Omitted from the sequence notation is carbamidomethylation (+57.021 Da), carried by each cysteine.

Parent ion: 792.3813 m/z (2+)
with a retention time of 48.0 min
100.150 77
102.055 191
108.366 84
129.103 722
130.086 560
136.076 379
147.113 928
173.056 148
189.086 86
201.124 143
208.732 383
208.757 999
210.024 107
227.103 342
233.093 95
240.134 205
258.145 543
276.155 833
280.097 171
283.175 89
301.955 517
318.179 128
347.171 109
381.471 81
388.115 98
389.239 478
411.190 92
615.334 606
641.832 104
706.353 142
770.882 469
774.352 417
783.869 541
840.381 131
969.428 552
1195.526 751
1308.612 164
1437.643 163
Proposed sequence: (carb)-EEPVRGEEPEIEK, probable
PTMs: carbamylation on the N-terminus; Formula: C66H106N18O27; Error: +0.4 ppm; Intensity explained: 63%; Bond coverage: 7 of 12; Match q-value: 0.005; Precursor neutral mass: 1582.748 Da
Peak identities:
y1 147.11
y2 276.16
y3 389.24
y5 615.33
y11^2+ 641.83
y12^2+ 706.35
b1 173.06
b7 840.38
b8 969.43
b10 1195.53
b11 1308.61
b12 1437.64
y1-H2O 129.10
y1-NH3 130.09
y2-H2O 258.15
b6-H2O^2+ 347.17
p-NH3^2+ 783.87
int. EP 227.10
immonium E 102.06

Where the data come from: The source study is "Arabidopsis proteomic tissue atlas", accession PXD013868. Organism of origin: Arabidopsis thaliana. Conditions of this sample: strain: Columbia-0; genotype: wild type. The enzyme used for digestion was trypsin. Tandem mass spectra were obtained on Q Exactive HF by means of HCD fragmentation.